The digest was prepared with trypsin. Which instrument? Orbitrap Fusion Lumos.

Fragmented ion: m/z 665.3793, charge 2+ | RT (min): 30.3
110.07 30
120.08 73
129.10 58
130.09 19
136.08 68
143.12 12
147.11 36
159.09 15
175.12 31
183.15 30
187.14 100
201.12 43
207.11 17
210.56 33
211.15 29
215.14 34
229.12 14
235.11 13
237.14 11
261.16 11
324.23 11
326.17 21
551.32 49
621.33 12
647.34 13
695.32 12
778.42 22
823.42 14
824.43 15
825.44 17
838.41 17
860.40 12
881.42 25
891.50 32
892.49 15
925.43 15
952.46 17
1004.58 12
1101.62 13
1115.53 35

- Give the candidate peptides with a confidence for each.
  DLPLLIENM[+15.9949]KK (prob. 99%)

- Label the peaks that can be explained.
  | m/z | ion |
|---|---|
| 129.10 | y(1)-H2O |
| 130.09 | y(1)-NH3 |
| 147.11 | y(1) |
| 201.12 | a(2) |
| 229.12 | b(2) |
| 324.23 | internal LPL |
| 326.17 | b(3) |
| 551.32 | y(9)^2+ |
| 778.42 | y(6) |
| 891.50 | y(7) |
| 1004.58 | y(8) |
| 1101.62 | y(9) |

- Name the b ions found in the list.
  b2 and b3.

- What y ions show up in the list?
  y1, y6, y7, y8 and y9.

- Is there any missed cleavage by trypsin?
  No cut occurred after K10, so the count is 1.

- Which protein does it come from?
  Anterior gradient protein 3 (AGR3, Q8TD06), residues 147 to 157.